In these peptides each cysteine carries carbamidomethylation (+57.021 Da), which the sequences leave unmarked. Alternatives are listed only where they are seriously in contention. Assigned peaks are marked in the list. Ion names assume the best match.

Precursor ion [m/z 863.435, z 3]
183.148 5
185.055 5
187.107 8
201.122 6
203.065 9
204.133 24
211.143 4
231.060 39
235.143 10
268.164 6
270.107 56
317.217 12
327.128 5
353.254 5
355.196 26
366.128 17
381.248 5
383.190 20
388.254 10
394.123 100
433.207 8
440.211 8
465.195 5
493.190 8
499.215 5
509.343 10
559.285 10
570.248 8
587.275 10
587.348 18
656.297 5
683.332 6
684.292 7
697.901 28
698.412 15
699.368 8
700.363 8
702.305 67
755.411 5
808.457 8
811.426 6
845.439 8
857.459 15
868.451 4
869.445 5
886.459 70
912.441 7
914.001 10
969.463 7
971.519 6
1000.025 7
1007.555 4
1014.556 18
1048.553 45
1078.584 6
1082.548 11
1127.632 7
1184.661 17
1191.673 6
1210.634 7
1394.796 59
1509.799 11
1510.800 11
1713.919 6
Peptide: unassigned

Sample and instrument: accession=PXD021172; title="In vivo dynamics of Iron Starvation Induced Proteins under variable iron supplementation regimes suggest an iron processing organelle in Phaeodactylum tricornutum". In terms of species, the sample is from Phaeodactylum tricornutum. Experimental condition: material: cells. Proteins were subjected to digestion with trypsin. The experiment used Q Exactive Plus as its mass spectrometer.